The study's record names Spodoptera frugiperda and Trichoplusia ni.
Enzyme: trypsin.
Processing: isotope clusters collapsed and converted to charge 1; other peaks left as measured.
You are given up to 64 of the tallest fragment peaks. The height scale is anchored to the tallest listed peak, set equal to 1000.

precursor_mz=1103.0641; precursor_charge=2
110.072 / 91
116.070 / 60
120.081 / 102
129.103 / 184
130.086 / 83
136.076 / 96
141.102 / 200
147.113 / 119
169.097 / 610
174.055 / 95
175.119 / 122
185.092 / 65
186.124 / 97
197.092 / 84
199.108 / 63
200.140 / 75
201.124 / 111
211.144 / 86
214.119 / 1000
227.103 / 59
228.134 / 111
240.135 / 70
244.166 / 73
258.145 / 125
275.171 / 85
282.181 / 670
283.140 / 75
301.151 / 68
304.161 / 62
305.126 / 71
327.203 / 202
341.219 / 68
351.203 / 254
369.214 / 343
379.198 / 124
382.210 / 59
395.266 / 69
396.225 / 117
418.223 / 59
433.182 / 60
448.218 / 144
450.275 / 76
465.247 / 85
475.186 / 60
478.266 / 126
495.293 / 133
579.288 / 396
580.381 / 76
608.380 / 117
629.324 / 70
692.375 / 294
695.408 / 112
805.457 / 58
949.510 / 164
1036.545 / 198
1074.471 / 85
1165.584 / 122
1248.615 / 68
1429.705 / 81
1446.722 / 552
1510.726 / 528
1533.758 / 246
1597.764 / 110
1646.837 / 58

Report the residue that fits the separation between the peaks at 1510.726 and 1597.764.
The difference is 87.038, which corresponds to serine (S), residue mass 87.032.

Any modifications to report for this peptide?
Reportable modification: yes; oxidation on M10 and oxidation to kynurenine on W18.

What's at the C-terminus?
K, lysine.

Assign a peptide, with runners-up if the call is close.
VNLPALSPTM(ox)ESGSIINW(kyn)QK - 90%

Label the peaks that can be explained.
b2: 214.119
internal-LPA: 282.181
internal-PA: 169.097
y13-CH4SO: 1446.722
y13: 1510.726
y4: 579.288
internal-PALS: 369.214
y5: 692.375
y14-CH4SO: 1533.758
b3: 327.203
internal-PA-CO: 141.102
y9: 1036.545
y1-H2O: 129.103
y8: 949.510
y3-NH3: 448.218
b5: 495.293
b5-NH3: 478.266
y2-NH3: 258.145
y10: 1165.584
y1: 147.113
b6: 608.380
internal-NLPA: 396.225
b7: 695.408
internal-LS: 201.124
internal-NL: 228.134
y14: 1597.764
a2: 186.124
internal-LP: 211.144
y3: 465.247
y2: 275.171
b2-NH3: 197.092
y1-NH3: 130.086
a6: 580.381
internal-NL-CO: 200.140
internal-NW(kyn): 305.126
internal-LPAL: 395.266
internal-IIN: 341.219
y11-CH4SO: 1248.615
internal-SP: 185.092
internal-PT: 199.108
internal-NW(kyn)Q: 433.182
internal-PTM(ox)E: 475.186
y6: 805.457
y15-CH4SO: 1646.837

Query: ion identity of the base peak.
The signal at m/z 214.119 corresponds to b2, namely the first 2 residues (VN), charge 1+.

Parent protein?
dihydrolipoyllysine-residue acetyltransferase (SFRICE_021800, A0A2H1W3Q8, Spodoptera frugiperda), residues 71 to 90 (shared; other genes: 1).